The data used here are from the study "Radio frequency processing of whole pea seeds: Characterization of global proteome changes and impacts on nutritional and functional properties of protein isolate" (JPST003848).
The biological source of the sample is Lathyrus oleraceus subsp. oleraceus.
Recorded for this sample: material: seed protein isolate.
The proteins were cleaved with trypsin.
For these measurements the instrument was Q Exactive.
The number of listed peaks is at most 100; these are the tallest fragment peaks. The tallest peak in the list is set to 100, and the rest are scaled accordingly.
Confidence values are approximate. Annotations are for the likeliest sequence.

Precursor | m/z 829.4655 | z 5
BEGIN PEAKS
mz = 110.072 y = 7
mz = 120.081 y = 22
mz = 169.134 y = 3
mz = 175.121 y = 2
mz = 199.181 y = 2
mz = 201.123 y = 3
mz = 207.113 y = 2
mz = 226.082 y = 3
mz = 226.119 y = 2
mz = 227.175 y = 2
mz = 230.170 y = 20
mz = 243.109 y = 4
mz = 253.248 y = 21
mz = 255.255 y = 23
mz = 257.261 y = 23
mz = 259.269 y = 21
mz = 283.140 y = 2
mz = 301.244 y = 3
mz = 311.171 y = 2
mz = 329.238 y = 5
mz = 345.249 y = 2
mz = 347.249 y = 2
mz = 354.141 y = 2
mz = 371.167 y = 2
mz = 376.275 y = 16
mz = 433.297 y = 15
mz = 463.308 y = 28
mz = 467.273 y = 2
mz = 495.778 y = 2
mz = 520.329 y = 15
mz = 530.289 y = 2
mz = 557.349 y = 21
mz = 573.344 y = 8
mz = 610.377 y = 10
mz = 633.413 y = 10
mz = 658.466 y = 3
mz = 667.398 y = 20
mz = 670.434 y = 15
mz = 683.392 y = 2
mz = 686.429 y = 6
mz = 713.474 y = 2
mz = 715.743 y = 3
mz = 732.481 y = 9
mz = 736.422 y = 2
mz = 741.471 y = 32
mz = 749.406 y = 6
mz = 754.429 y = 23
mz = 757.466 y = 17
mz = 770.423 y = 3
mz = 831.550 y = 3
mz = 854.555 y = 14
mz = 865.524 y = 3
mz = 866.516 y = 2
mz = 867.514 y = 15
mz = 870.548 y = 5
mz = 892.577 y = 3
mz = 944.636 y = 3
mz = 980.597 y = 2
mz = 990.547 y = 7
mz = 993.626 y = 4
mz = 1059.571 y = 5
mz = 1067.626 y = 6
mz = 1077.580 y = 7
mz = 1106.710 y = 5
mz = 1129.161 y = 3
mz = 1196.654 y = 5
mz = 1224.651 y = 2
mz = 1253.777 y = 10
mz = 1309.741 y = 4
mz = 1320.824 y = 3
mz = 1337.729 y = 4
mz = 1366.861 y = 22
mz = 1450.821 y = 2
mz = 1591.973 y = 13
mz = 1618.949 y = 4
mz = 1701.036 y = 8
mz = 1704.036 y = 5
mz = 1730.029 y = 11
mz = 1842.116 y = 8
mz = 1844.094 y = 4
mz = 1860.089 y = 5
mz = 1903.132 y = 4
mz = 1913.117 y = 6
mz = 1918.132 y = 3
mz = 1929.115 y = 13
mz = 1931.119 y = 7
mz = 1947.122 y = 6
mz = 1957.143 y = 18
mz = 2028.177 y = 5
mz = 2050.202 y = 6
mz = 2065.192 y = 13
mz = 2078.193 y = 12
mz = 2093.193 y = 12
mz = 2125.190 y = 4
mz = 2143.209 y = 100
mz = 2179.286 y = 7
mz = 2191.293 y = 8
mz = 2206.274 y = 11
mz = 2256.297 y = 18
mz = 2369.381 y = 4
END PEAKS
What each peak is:
y1: 376.275
y2: 463.308
y3: 610.377
y4: 667.398
y5: 754.429
y6: 867.514
y7: 980.597
y8: 1067.626
b1: 329.238
b3: 557.349
b4: 670.434
b5: 741.471
b6: 854.555
b10: 1320.824
b13: 1618.949
b14++: 866.516
b15: 1860.089
b16: 1947.122
y5-H2O: 736.422
b16-H2O: 1929.115
a1: 301.244
a5: 713.474
int. PVN: 311.171
int. QNQ: 371.167
int. PVNR: 467.273
Imm-F: 120.081
cleaved tag: 230.170
Proposed sequence: (tmt)-VLDLAIPVNRP(ox)GQIQSFLLSGNQNQQSILSGFSK(tmt) (0.35) or (tmt)-VLDLAIPVNRP(ox)GQLQSFLLSGNQNQQSILSGFSK(tmt) (0.35)
Neutral mass: 4142.291 Da